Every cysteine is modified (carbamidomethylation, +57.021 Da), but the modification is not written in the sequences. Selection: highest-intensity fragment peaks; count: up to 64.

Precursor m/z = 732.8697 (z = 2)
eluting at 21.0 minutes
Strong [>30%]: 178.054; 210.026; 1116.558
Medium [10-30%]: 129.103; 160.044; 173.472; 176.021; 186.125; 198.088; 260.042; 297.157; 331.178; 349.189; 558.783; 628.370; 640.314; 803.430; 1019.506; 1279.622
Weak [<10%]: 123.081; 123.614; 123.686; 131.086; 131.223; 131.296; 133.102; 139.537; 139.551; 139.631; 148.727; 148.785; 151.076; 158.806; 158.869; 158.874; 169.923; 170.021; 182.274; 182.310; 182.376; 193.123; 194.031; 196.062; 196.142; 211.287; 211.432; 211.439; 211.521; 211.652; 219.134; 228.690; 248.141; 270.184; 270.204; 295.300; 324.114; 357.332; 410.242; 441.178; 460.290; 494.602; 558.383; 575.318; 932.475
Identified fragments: 460.290 -> y4, 575.318 -> y5, 803.430 -> y7, 932.475 -> y8, 1019.506 -> y9, 1116.558 -> y10, 558.783 -> y10(2+), 1279.622 -> y11, 640.314 -> y11(2+), 186.125 -> b2, 349.189 -> b3, 331.178 -> b3-H2O
Best candidate: GKYPSELDDLTAR
Probability correct: 0.99
Modifications: none | Chemical formula: C63H101N17O23 | Cleavages seen: 7 of 12 | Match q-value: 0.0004 | Source protein: Phosphomannomutase (MANB, Q1Q013) | Position in protein: 67-79 | Taxon: Kuenenia stuttgartiensis | Neutral mass: 1463.725 Da

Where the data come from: Origin (species): Candidatus Kuenenia stuttgartensis. Cell extract of the anammox bacterium Kuenenia stuttgartiensis strain CSTR1 was separated by size exclusion chromatography into 0.5 mL fractions. Each fraction and the crude extract were analysed by shotgun proteomics to map protein elution profiles. The sample: run type: fraction series; strain: CSTR1; material: cell extract; extract: size exclusion fraction F18 (0.5 mL); fraction: F18. The digest was prepared with trypsin. Note that the data were acquired on Orbitrap Fusion with HCD fragmentation.